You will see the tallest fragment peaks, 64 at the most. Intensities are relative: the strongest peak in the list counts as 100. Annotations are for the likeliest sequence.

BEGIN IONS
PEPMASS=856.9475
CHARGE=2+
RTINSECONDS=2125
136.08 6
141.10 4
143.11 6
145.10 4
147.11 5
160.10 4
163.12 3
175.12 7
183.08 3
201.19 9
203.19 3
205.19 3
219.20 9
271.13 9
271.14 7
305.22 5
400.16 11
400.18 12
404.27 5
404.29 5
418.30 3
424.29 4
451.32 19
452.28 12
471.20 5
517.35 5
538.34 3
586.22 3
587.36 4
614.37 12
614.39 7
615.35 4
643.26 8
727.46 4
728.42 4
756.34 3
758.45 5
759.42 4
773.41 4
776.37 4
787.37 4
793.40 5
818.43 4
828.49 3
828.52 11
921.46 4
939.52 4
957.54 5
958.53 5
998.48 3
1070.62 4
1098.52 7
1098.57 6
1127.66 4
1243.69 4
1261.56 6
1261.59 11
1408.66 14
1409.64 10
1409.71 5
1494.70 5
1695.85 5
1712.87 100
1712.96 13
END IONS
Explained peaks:
- parent, 1712.87
- b1, 452.28
- y10, 1261.59
- y9, 1098.52
- y6, 793.40
- b4, 773.41
- y6-NH3, 776.37
- a1, 424.29
- a2, 587.36
- b2, 615.35
First choice: [iTRAQ8plex]-FYTGFPVYC[Carbamidomethyl]VR (90%)
Chemical formula: C75[13C]7H117N18[15N]O19S
Calculated monoisotopic mass: 1711.8699 Da
Mass error: +6.2 ppm
Residues whose order the peaks leave open: T3-G4, P6-R11

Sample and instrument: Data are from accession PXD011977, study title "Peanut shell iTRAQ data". Organism of origin: Arachis hypogaea. Sample details: run type: fraction series; material: shell; extract: high-pH reversed-phase peptide fraction; itraq channels: mixed treatment conditions. Digestion protease: trypsin. Spectra were acquired on TripleTOF 5600.